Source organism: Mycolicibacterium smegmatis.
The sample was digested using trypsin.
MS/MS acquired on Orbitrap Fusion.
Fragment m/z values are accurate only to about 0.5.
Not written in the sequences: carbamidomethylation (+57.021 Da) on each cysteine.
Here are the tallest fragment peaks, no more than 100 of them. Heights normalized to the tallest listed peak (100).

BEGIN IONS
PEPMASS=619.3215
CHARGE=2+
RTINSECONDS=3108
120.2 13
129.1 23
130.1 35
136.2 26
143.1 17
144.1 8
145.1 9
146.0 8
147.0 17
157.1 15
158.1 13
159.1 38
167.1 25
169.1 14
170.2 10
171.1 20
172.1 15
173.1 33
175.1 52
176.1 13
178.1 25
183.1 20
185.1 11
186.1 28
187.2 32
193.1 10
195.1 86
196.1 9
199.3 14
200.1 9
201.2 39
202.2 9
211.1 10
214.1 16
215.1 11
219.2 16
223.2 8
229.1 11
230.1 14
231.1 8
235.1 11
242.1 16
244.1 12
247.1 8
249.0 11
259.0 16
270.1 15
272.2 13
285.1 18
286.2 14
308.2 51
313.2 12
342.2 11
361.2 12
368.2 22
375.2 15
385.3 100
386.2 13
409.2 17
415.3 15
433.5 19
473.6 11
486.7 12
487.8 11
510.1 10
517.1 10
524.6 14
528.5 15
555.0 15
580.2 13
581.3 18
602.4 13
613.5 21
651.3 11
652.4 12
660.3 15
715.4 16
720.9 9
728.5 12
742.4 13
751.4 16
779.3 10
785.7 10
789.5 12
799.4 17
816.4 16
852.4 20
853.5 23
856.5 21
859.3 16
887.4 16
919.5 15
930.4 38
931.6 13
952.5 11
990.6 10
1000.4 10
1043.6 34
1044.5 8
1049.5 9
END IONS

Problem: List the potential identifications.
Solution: GHLMADIDPLR
Estimated confidence: 99%
Competing matches: -

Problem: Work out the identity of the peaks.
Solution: 175.1 = y1 +R | 385.3 = y3 +PL | 613.5 = y5 +ID | 728.5 = y6 +D | 799.4 = y7 +A | 930.4 = y8 +M | 1043.6 = y9 +L | 195.1 = b2 +GH | 308.2 = b3 +L | 853.5 = b8 | 157.1 = y1-H2O | 368.2 = y3-NH3 | 167.1 = a2 | 386.2 = y3 13C | 931.6 = y8 13C | 1044.5 = y9 13C

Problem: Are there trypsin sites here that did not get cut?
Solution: No.

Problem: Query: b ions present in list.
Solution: b2, b3 and b8.

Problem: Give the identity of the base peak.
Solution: The peak at m/z 385.3 is assigned to y3, which represents the last 3 residues (PLR), charge 1+.